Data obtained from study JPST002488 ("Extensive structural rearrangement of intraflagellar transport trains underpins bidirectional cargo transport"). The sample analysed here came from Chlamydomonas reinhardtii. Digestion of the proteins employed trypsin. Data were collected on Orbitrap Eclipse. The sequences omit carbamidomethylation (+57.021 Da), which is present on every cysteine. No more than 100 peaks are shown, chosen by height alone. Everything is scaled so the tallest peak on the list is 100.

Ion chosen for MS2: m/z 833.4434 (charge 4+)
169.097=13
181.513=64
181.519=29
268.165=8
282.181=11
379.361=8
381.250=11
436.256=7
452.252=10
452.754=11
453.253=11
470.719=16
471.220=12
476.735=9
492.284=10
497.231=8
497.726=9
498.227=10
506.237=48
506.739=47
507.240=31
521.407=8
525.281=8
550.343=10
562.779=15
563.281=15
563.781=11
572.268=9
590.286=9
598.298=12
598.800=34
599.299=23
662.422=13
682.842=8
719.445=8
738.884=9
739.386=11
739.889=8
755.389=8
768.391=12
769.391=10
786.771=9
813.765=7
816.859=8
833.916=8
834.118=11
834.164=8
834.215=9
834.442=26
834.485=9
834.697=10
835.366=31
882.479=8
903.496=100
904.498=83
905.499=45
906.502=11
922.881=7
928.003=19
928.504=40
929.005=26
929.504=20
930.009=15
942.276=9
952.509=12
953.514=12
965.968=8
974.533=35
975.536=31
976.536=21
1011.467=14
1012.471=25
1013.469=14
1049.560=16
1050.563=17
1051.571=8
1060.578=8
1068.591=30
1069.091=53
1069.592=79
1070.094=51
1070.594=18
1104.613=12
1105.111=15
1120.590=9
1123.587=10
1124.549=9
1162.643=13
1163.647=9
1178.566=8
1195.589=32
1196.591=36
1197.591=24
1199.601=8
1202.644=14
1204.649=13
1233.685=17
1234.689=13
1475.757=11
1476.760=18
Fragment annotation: int(LPG) at 268.17 | int(LAP) at 282.18 | int(LPGL) at 381.25 | int(PALPG) at 436.26 | y8²⁺ at 452.25 | y8²⁺ 13C at 452.75 | y8²⁺ 13C2 at 453.25 | b8²⁺ at 470.72 | b8²⁺ 13C at 471.22 | y4 at 492.28 | b9-H2O²⁺ at 497.23 | b9-NH3²⁺ at 497.73 | b9-NH3²⁺ 13C at 498.23 | b9²⁺ at 506.24 | b9²⁺ 13C at 506.74 | b9²⁺ 13C2 at 507.24 | b10²⁺ at 562.78 | b10²⁺ 13C at 563.28 | b10²⁺ 13C2 at 563.78 | b11²⁺ at 598.30 | b14²⁺ at 738.88 | b14²⁺ 13C at 739.39 | b14²⁺ 13C2 at 739.89 | y8 at 903.50 | y8 13C at 904.50 | y8 13C2 at 905.50 | y8 13C3 at 906.50 | y19²⁺ at 928.00 | y19²⁺ 13C at 928.50 | y19²⁺ 13C2 at 929.01 | y19²⁺ 13C3 at 929.50 | y9 at 974.53 | y9 13C at 975.54 | y9 13C2 at 976.54 | b9 at 1011.47 | y22²⁺ at 1068.59 | y22²⁺ 13C at 1069.09 | y22²⁺ 13C2 at 1069.59 | y22²⁺ 13C3 at 1070.09 | b10 at 1124.55 | b11-NH3 at 1178.57 | b11 at 1195.59 | b11 13C at 1196.59 | b11 13C2 at 1197.59 | y11 at 1202.64 | b14 at 1476.76
Sequence: QHSQTMINALAPALPGLIGGSADLAPSNLTLMK
Confidence in the match: 90%
Modifications: none | Elemental formula: C145H244N40O45S2 | Theoretical neutral mass: 3329.7476 Da | Precursor mass error: -0.9 ppm | Share of listed intensity explained: 61% | Backbone bonds with an ion: 9 of 32 | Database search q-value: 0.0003 | Protein: transketolase (CHLRE_02g080200v5, A8IAN1) | Protein positions: 410-442 | Protein's organism: Chlamydomonas reinhardtii